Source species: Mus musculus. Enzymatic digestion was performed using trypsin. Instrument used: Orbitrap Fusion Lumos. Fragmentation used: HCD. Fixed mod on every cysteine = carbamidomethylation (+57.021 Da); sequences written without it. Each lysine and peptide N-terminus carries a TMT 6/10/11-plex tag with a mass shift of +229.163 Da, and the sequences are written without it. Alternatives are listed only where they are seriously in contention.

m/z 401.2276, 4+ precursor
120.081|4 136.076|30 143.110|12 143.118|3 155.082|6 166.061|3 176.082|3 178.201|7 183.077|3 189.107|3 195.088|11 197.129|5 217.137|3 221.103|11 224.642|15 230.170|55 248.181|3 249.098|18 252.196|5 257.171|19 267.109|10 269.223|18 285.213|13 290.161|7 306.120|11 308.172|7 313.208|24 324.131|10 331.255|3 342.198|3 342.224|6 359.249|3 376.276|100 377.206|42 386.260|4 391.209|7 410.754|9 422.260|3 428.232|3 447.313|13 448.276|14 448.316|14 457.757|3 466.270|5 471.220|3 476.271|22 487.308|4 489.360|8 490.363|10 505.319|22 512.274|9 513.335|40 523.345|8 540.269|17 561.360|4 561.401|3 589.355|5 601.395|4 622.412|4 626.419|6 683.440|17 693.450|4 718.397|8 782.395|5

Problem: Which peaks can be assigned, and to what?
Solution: y1 376.276, y2 513.335, y2^2+ 257.171, y3 626.419, y4 683.440, y4^2+ 342.224, y5^2+ 410.754, b1 377.206, b2 540.269, b4 782.395, y1-NH3 359.249, y6-H2O^2+ 466.270, b2-CH4SO 476.271, b3-CH4SO 589.355, b4-CH4SO 718.397, a2 512.274, int HG 195.088, int EH-H2O 249.098, int EH 267.109, int EHG-H2O 306.120, int HGI 308.172, int EHG 324.131, Y immonium 136.076, tag ion 230.170

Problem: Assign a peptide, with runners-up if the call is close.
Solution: M[Oxidation]YIEHGIHK, 99%

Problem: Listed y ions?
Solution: y1, y2, y3, y4 and y5.

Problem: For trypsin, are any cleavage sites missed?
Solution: None.

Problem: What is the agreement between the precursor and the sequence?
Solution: Theory gives m/z 401.2273; the error is then +0.7 ppm.